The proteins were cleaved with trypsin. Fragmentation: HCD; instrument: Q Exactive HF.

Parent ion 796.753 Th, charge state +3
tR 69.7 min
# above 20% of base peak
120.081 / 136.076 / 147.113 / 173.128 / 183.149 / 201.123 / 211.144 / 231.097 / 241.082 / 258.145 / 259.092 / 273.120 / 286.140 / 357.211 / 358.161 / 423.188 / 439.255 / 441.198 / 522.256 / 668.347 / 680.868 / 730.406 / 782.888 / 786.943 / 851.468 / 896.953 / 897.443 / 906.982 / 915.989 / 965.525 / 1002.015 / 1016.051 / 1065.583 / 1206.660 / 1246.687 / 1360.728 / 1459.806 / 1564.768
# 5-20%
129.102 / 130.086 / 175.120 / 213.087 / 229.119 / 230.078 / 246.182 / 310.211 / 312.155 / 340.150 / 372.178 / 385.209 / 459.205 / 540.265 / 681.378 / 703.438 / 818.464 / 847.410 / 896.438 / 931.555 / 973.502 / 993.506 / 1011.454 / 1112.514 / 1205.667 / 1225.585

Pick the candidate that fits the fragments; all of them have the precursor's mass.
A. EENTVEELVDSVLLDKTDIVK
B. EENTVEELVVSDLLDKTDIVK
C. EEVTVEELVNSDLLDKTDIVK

Best fit: C
Match counts for b and y ions: 7 for A, 8 for B and 19 for C.

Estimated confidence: almost certain
Fragment annotation:
129.102 → y1-H2O
130.086 → y1-NH3
147.113 → y1
173.128 → internal VT-CO
201.123 → internal VT
229.119 → internal EV
231.097 → a2
241.082 → b2-H2O
246.182 → y2
259.092 → b2
340.150 → b3-H2O
357.211 → internal LDK
358.161 → b3
372.178 → internal EEL
441.198 → b4-H2O
459.205 → b4
540.265 → b5-H2O
680.868 → y12++
703.438 → y6
730.406 → y13++
786.943 → y14++
818.464 → y7
851.468 → y15++
906.982 → y16-H2O++
915.989 → y16++
931.555 → y8
965.525 → y17++
1016.051 → y18++
1065.583 → y19++
1246.687 → y11
1360.728 → y12
1459.806 → y13